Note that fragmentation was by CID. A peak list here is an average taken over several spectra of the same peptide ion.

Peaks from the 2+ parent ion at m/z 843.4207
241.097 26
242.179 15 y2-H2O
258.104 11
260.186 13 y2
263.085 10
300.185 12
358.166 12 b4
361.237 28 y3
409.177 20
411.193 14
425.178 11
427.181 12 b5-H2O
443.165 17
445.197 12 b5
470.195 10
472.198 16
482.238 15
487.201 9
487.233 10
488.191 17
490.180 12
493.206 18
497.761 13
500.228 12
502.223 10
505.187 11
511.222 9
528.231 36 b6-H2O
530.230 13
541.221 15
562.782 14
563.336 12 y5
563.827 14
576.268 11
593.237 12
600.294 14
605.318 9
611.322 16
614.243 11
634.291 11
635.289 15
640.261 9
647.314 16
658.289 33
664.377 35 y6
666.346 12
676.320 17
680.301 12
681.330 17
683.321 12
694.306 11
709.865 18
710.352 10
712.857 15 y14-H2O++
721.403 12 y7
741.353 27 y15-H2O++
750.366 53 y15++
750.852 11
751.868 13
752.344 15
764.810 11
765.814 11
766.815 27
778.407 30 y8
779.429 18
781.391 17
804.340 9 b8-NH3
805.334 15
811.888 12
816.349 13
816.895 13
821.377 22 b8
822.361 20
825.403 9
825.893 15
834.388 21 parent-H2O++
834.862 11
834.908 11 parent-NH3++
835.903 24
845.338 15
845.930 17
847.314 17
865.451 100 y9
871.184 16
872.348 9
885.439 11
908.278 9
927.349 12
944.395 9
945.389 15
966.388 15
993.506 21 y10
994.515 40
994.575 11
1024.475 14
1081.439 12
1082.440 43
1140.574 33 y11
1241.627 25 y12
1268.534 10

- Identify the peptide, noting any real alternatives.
  SVGNSTFQSGGTTTTLK
Posterior probability: 0.99

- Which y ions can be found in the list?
  y2, y3, y5, y6, y7, y8, y9, y10, y11, y12 and y15.

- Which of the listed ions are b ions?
  b4, b5 and b8.